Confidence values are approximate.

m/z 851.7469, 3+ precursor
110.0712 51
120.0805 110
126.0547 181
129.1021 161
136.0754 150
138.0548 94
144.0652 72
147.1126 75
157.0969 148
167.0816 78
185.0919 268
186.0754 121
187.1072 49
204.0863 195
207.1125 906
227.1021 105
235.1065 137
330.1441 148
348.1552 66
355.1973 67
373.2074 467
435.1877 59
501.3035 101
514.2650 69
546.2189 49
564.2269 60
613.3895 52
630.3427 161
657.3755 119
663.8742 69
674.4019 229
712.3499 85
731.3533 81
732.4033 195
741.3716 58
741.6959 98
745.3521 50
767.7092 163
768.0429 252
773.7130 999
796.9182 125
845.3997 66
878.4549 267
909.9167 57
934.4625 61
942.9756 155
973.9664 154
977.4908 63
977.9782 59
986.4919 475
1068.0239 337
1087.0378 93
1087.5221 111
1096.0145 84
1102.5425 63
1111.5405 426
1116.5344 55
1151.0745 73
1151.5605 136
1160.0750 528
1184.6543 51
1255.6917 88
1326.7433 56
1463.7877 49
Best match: SFPSYSEYEHAAGIRLDEKPEK
ID confidence: 0.99
Mods: none
Molecular formula: C114H169N29O38
Share of listed intensity explained: 75%
Backbone bonds with an ion: 15 of 21
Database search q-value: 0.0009
Taxon: Diaphorina citri
Order taken from the database: S1-F2, G13-D17, P20-E21
Explained peaks:
110.0712 51 H immonium
120.0805 110 F immonium
126.0547 181 n/a
129.1021 161 y1-H2O+
136.0754 150 Y immonium
138.0548 94 n/a
144.0652 72 n/a
147.1126 75 y1+
157.0969 148 int. PS-CO
167.0816 78 int. PS-H2O
185.0919 268 int. PS
186.0754 121 n/a
187.1072 49 y3++
204.0863 195 n/a
207.1125 906 a2+
227.1021 105 int. PE
235.1065 137 b2+
330.1441 148 int. PSY-H2O
348.1552 66 int. PSY
355.1973 67 y3-H2O+
373.2074 467 y3+
435.1877 59 int. PSYS
501.3035 101 y4+
514.2650 69 int. RLDE
546.2189 49 n/a
564.2269 60 int. PSYSE
613.3895 52 n/a
630.3427 161 y5+
657.3755 119 n/a
663.8742 69 y12++
674.4019 229 n/a
712.3499 85 n/a
731.3533 81 n/a
732.4033 195 y13++
741.3716 58 n/a
741.6959 98 n/a
745.3521 50 n/a
767.7092 163 n/a
768.0429 252 n/a
773.7130 999 y20+++
796.9182 125 y14++
845.3997 66 n/a
878.4549 267 y15++
909.9167 57 n/a
934.4625 61 y16-NH3++
942.9756 155 y16++
973.9664 154 n/a
977.4908 63 y17-H2O++
977.9782 59 y17-NH3++
986.4919 475 y17++
1068.0239 337 y18++
1087.0378 93 n/a
1087.5221 111 n/a
1096.0145 84 n/a
1102.5425 63 y19-H2O++
1111.5405 426 y19++
1116.5344 55 n/a
1151.0745 73 y20-H2O++
1151.5605 136 y20-NH3++
1160.0750 528 y20++
1184.6543 51 y10+
1255.6917 88 y11+
1326.7433 56 y12+
1463.7877 49 y13+

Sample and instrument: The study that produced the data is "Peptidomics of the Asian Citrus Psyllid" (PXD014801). Source species: Diaphorina citri. No protease was used to prepare these peptides. Mass spectrometer: Orbitrap Fusion Lumos.